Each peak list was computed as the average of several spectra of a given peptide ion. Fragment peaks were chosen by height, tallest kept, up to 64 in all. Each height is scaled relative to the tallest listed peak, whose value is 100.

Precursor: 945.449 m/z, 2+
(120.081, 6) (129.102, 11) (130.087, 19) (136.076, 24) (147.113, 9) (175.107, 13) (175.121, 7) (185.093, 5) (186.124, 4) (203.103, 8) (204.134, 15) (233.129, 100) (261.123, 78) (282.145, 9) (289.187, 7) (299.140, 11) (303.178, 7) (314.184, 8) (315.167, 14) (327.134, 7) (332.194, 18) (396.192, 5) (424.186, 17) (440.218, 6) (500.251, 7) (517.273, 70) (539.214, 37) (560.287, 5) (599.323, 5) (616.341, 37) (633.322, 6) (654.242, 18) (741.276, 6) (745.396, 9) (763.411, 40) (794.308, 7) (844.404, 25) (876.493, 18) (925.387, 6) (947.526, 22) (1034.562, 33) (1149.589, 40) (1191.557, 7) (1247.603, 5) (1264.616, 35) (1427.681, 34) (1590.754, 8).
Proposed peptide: TTPYYDN(+0.98)SALFVGQQGK
Match confidence: 99%
Calculated monoisotopic mass: 1888.8843 Da | Bonds covered: 14 of 16 | Protein match: Putative ABC transporter arginine-binding protein 2 (artI, P30859) | Species: Escherichia coli
Ions assigned: [(120.081, "F immonium"), (129.102, "y1-H2O"), (130.087, "y1-NH3"), (136.076, "Y immonium"), (147.113, "y1"), (175.107, "a2"), (185.093, "b2-H2O"), (186.124, "y2-H2O"), (203.103, "b2"), (204.134, "y2"), (233.129, "int. PY-CO"), (261.123, "int. PY"), (282.145, "b3-H2O"), (299.140, "int. YY-CO"), (314.184, "y3-H2O"), (315.167, "y3-NH3"), (327.134, "int. YY"), (332.194, "y3"), (424.186, "int. PYY"), (500.251, "y5-NH3"), (517.273, "y5"), (539.214, "int. PYYD"), (616.341, "y6"), (654.242, "int. PYYDN(+0.98)"), (741.276, "int. PYYDN(+0.98)S"), (763.411, "y7"), (844.404, "y15++"), (876.493, "y8"), (947.526, "y9"), (1034.562, "y10"), (1149.589, "y11"), (1264.616, "y12"), (1427.681, "y13"), (1590.754, "y14")]

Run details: Sample source (organism): Escherichia coli. Fragmented using HCD.